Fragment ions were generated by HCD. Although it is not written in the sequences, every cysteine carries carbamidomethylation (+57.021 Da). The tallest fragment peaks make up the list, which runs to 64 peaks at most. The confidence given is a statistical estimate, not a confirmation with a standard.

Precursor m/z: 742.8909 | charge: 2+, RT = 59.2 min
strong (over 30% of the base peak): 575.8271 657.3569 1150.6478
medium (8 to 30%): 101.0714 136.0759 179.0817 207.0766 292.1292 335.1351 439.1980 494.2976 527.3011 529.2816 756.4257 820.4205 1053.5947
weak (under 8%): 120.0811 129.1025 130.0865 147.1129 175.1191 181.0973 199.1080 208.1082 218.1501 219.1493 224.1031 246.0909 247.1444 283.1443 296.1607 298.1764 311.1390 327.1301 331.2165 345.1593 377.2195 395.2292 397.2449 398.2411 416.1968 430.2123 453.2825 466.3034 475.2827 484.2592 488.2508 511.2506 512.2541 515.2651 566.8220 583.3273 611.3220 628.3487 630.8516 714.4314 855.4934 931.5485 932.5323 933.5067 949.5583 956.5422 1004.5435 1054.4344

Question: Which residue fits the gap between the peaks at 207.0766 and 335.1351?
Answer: A difference of 128.0585 is observed; it matches glutamine (Q), residue mass 128.0586.

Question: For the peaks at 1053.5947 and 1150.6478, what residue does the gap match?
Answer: It works out to 97.0531, which fits proline (P) (residue mass 97.0528).

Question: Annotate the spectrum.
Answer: [(101.0714, "immonium Q"), (129.1025, "y1-H2O"), (130.0865, "y1-NH3"), (136.0759, "immonium Y"), (147.1129, "y1"), (179.0817, "a1"), (181.0973, "internal-PT-H2O"), (199.1080, "internal-PT"), (207.0766, "b1"), (218.1501, "y2"), (296.1607, "internal-PPT"), (298.1764, "internal-PTV"), (327.1301, "internal-PGGD"), (335.1351, "b2"), (395.2292, "internal-PPTV"), (397.2449, "internal-PTVV"), (494.2976, "internal-PPTVV"), (511.2506, "internal-PGGDLA"), (527.3011, "y11++"), (566.8220, "y12-H2O++"), (575.8271, "y12++"), (630.8516, "y13-H2O++"), (657.3569, "y7"), (756.4257, "y8"), (855.4934, "y9"), (956.5422, "y10"), (1053.5947, "y11"), (1150.6478, "y12")]

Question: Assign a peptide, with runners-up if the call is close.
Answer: [Carbamyl]-YQPPTVVPGGDLAK, almost certain

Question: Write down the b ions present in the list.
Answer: b1 and b2.

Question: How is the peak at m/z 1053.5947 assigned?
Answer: Ion y11 is the peak at m/z 1053.5947: the last 11 residues (PTVVPGGDLAK), charge 1+.

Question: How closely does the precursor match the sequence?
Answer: By calculation the m/z is 742.8908, which means an error of +0.1 ppm.

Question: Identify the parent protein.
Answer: Tubulin alpha-1A chain (TUBA1A, Q71U36), residues 357 to 370 (other genes whose proteins hold it: 7).